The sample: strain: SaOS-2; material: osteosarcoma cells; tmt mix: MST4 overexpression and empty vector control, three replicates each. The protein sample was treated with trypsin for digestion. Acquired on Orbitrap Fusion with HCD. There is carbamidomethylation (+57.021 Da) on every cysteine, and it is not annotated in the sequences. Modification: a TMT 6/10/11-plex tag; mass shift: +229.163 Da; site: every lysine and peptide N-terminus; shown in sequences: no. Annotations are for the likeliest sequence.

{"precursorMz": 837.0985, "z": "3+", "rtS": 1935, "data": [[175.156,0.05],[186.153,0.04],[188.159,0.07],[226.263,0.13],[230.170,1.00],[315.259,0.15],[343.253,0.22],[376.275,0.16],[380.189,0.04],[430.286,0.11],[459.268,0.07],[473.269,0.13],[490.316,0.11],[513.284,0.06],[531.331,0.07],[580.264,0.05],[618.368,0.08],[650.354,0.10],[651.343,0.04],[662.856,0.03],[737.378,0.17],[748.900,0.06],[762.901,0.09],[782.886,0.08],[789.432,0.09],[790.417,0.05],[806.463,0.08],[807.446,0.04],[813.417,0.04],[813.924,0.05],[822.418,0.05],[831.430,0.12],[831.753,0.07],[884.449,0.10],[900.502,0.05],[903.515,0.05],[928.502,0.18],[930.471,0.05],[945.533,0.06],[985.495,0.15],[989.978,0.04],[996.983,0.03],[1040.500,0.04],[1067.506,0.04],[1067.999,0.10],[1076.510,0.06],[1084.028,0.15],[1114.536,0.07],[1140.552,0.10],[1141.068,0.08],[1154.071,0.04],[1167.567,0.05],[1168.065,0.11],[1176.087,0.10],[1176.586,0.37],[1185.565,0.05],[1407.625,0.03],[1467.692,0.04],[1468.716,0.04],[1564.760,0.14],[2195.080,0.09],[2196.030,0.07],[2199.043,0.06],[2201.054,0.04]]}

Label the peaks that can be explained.
376.275,y1 +K
490.316,y2 +N
650.354,y3 +C
737.378,y4 +S
884.449,y5 +F
985.495,y6 +T
1114.536,y7 +E
1185.565,y8 +A
1467.692,y11 +PAN
1564.760,y12 +P
782.886,y12(2+)
989.978,y16(2+)
1040.500,y17(2+) +T
1084.028,y18(2+) +S
343.253,b1 +L
430.286,b2 +S
531.331,b3 +T
618.368,b4 +S
789.432,b6 +GN
945.533,b7 +R
473.269,b7(2+)
662.856,b11(2+)
762.901,b13(2+) +AE
813.417,b14(2+) +T
930.471,b16(2+) +FS
1067.506,b18(2+) +CN
1167.567,y8-H2O
928.502,b7-NH3
513.284,b8-NH3(2+)
315.259,a1
831.430,p-NH3(3+)
380.189,int. PPAN
230.170,tag ion
813.924,b14(2+) isotope
1067.999,b18(2+) isotope

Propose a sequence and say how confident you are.
LSTSGNRPPANAETFSCNK (99%)

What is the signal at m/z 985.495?
At m/z 985.495: y6, corresponding to the last 6 residues (TFSCNK), charge 1+.